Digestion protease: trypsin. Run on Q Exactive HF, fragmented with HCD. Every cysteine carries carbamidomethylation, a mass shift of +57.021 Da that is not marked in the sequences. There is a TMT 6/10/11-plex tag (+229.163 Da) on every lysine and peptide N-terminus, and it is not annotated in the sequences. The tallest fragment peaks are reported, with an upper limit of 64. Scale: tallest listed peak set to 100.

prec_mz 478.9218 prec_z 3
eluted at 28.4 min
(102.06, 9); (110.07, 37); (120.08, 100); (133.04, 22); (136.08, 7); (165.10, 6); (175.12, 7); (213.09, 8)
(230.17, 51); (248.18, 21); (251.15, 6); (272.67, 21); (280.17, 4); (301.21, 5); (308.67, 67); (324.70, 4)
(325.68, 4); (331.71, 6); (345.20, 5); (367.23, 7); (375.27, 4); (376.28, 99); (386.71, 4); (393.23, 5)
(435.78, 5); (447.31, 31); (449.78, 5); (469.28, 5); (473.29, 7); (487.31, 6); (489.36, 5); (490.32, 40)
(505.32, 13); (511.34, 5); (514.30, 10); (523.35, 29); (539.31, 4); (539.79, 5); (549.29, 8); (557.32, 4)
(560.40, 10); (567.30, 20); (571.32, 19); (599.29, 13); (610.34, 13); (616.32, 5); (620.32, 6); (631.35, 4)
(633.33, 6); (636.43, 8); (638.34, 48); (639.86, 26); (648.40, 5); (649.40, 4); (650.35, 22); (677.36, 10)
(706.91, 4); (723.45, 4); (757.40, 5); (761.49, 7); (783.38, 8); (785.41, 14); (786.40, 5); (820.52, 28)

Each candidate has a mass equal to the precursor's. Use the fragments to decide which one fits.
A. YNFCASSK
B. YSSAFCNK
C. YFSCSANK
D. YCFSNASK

The answer is YSSAFCNK, option B.

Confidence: confident
Ions assigned: 376.28 = y1, 490.32 = y2, 650.35 = y3, 325.68 = y3 2+, 393.23 = b1, 567.30 = b3, 638.34 = b4, 785.41 = b5, 633.33 = y3-NH3, 549.29 = b3-H2O, 539.31 = a3, 610.34 = a4, 757.40 = a5, 120.08 = imm(F), 133.04 = imm(C(cam)), 136.08 = imm(Y), 230.17 = tag ion